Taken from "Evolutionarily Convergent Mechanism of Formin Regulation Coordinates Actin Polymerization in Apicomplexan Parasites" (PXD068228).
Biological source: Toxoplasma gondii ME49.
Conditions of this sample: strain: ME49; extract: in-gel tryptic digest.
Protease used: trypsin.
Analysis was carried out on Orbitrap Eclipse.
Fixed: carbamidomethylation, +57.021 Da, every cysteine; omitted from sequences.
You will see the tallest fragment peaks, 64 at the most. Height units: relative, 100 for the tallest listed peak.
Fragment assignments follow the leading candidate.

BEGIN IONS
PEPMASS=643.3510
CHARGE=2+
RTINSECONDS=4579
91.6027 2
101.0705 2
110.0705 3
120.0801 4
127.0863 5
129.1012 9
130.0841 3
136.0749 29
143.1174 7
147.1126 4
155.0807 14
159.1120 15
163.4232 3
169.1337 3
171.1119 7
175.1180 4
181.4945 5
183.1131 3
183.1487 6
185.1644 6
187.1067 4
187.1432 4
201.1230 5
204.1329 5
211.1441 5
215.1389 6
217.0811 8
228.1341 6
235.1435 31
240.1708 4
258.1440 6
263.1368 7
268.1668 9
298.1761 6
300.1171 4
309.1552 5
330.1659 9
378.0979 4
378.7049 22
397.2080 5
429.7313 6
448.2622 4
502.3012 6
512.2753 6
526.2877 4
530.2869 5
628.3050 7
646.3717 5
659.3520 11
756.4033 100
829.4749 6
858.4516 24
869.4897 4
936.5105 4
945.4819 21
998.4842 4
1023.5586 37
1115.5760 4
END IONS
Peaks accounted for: y1 +K = 147.1126; y2 +G = 204.1329; y4 +PF = 448.2622; y6 +PN = 659.3520; y7 +P = 756.4033; y7++ = 378.7049; y8 +L = 869.4897; y10 +GP = 1023.5586; y10++ = 512.2753; b2 +YV = 263.1368; b5 +GPL = 530.2869; y1-H2O = 129.1012; y1-NH3 = 130.0841; y2-NH3 = 187.1067; a2 = 235.1435; a5 = 502.3012; int. GP-CO = 127.0863; int. GP = 155.0807; int. PL-CO = 183.1487; int. PL = 211.1441; int. GPL = 268.1668; int. PPN = 309.1552; immonium F = 120.0801; immonium Y = 136.0749
Top hit: YVGPLPPNPFGK
Certainty: 0.99
Alternative assignments: none in contention
Mods: none
Formula: C63H92N14O15
Calculated mass: 1284.6867 Da
Mass error: +0.6 ppm
Protein match: Serine/threonine-protein phosphatase (TGME49_251850, S8GAA8)
Location: 20-31
Observed mass: 1284.687 Da
Residues whose order the peaks leave open: Y1-V2, G3-P4, P7-N8, P9-F10